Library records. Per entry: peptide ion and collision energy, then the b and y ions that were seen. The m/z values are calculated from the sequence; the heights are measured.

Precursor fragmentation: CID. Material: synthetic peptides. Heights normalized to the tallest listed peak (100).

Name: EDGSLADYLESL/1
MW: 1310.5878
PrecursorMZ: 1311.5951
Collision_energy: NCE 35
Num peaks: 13
502.214 2 b5
573.251 6 b6
624.324 2 y5
688.278 9 b7
739.351 8 y6
810.388 8 y7
851.342 22 b8
923.472 2 y8
964.426 65 b9
1010.504 3 y9
1067.526 8 y10
1093.468 100 b10
1180.500 56 b11

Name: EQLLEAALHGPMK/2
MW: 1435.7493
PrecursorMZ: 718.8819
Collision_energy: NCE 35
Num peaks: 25
258.108 11 b2
371.193 17 b3
375.206 22 y3
432.228 78 y4
484.277 6 b4
503.272 17 b9(2+)
531.783 11 b10(2+)
533.789 17 y10(2+)
569.286 61 y5
590.331 50 y11(2+)
613.319 11 b5
645.829 11 b12(2+)
654.361 22 y12(2+)
682.370 50 y6
684.356 17 b6
753.408 50 y7
755.393 17 b7
824.445 78 y8
868.477 11 b8
953.487 100 y9
1005.536 56 b9
1062.558 22 b10
1066.571 72 y10
1179.655 94 y11
1290.651 17 b12

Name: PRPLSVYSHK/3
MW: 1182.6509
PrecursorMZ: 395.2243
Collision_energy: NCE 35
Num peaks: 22
147.113 5 y1
232.653 6 b4(2+)
254.161 8 b2
267.637 41 y4(2+)
276.169 27 b5(2+)
284.172 4 y2
317.171 50 y5(2+)
325.703 32 b6(2+)
351.214 3 b3
360.687 8 y6(2+)
371.204 30 y3
407.235 10 b7(2+)
450.751 1 b8(2+)
464.298 14 b4
465.756 12 y8(2+)
519.280 12 b9(2+)
534.267 100 y4
543.806 7 y9(2+)
551.330 50 b5
633.336 12 y5
650.398 30 b6
720.367 4 y6

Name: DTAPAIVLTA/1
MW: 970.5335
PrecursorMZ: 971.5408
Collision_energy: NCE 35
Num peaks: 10
385.172 1 b4
516.339 1 y5
569.293 13 b6
587.376 2 y6
668.361 39 b7
684.429 21 y7
755.466 13 y8
781.445 53 b8
856.514 3 y9
882.493 100 b9

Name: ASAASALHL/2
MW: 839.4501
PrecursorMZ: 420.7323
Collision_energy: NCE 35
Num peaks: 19
132.102 4 y1
159.076 27 b2
230.114 15 b3
269.161 15 y2
270.661 2 y5(2+)
301.151 39 b4
341.698 24 y7(2+)
355.185 19 b8(2+)
382.245 25 y3
385.214 19 y8(2+)
388.183 13 b5
453.282 33 y4
459.220 10 b6
540.314 100 y5
572.304 7 b7
611.351 67 y6
682.388 95 y7
709.363 15 b8
769.420 4 y8

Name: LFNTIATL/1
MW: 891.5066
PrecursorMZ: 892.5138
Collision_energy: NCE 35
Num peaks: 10
261.160 2 b2
375.203 10 b3
417.271 3 y4
476.250 25 b4
518.318 6 y5
589.334 100 b5
632.361 22 y6
660.372 65 b6
761.419 81 b7
779.430 19 y7